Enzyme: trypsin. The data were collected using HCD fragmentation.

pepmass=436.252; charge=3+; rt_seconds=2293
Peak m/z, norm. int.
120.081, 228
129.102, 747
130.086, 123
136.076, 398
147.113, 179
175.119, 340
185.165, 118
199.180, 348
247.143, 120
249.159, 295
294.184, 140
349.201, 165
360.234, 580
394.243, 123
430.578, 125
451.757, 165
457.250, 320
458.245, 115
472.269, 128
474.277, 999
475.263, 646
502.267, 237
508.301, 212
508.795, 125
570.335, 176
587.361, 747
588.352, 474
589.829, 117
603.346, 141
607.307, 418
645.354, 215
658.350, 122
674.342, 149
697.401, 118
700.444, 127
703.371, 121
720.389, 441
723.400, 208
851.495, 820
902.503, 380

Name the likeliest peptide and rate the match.
KYLN(+0.98)SILNGKR (confident)

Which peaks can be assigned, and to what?
y1	175.119
y3	360.234
y4	474.277
y5	587.361
y5^2	294.184
y6	700.444
y7^2	394.243
y8	902.503
y8^2	451.757
y9^2	508.301
y10^2	589.829
b5	607.307
b6	720.389
y4-17	457.250
y5-17	570.335
b4-18	502.267
b6-17	703.371
prec-17^3	430.578
imm(Y)	136.076

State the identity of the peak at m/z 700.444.
mz=700.444; ion=y6; description=the last 6 residues (ILNGKR), charge 1+

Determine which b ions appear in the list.
b5 and b6.

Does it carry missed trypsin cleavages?
2 altogether: after K1 and K10.